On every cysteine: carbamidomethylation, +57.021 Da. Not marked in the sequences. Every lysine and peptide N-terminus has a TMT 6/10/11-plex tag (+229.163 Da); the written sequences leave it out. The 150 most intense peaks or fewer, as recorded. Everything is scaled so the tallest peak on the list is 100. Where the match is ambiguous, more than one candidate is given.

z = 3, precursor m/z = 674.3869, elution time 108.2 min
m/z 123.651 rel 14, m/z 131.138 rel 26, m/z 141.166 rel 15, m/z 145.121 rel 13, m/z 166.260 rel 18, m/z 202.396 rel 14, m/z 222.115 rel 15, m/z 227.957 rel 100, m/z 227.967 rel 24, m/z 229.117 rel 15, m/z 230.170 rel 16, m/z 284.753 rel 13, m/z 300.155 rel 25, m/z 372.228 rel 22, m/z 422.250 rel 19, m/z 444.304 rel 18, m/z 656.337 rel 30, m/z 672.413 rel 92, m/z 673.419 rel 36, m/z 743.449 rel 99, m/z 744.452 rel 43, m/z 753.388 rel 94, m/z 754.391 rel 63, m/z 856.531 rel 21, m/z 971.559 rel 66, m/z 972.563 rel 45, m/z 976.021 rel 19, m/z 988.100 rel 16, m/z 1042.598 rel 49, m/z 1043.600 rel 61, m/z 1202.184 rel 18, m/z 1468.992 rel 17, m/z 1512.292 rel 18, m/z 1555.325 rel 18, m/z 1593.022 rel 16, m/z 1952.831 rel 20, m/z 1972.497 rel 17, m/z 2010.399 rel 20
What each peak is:
- tag reporter, 131.138
- ID internal, 229.117
- cleaved tag, 230.170
- IDA internal, 300.155
- PPAR internal, 422.250
- b2, 444.304
- y6, 656.337
- b4, 672.413
- b4 iso1, 673.419
- b5, 743.449
- b5 iso1, 744.452
- y7, 753.388
- y7 iso1, 754.391
- b6, 856.531
- b7, 971.559
- b7 iso1, 972.563
- b8, 1042.598
- b8 iso1, 1043.600
Proposed peptides:
1. TLIDALDAILPPARPTD: 99%
Modified residues: only the fixed ones
Calculated monoisotopic mass: 2020.1407 Da
Precursor error: -0.9 ppm
Share of listed intensity explained: 66%
Cleavages seen: 8 of 16
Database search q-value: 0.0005
From protein: Elongation factor 1-alpha 1 (eEF1alpha1, P08736)
Position in protein: 227-243
Observed mass: 2020.139 Da
Order not fixed by the main ion series: T1-L2, I3-D4, P12-D17

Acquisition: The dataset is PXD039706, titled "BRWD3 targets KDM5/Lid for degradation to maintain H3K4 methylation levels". The biological source of the sample is Drosophila melanogaster. Sample details: material: embryos; time: 18-24 h after egg laying; extract: anti-HA immunoprecipitation; mixed conditions: BRWD3-HA IP and Oregon-R control IP, 3 replicates each. Enzyme used for proteolysis: trypsin. Recorded with HCD fragmentation (instrument: Orbitrap Fusion).